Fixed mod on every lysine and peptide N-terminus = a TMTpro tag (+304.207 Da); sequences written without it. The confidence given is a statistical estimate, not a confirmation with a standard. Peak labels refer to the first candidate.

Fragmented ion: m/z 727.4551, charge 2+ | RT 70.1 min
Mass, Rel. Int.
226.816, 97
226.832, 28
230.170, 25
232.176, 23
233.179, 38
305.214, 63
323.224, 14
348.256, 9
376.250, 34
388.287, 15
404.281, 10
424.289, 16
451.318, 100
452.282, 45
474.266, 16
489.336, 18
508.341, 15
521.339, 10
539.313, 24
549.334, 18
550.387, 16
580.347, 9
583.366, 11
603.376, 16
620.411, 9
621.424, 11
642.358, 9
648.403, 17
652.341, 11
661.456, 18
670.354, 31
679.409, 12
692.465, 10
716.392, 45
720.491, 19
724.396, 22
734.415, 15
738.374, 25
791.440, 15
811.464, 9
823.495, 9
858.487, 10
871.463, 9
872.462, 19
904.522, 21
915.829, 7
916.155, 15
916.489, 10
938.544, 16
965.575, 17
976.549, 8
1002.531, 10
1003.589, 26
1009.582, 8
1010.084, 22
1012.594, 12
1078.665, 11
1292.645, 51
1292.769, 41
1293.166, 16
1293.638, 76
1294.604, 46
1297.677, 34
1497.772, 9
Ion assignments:
451.318: y_1+
305.214: tag ion
376.250: b_1+
1003.589: b_7+
904.522: b_6+
720.491: y_4+
489.336: b_2+
965.575: y_6+
603.376: b_3+
550.387: y_2+
791.440: b_5+
734.415: b_4+
1078.665: y_7+
348.256: a_1+
Suggested sequence: AINMGLVK 99%
PTMs: only the fixed ones
Chemical formula: C53[13C]14H118N12[15N]4O16S
Observed mass: 1452.896 Da
Order not shown by the fragments: none

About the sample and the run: The digest was prepared with trypsin. The mass spectrometer used for acquisition was Orbitrap Fusion Lumos.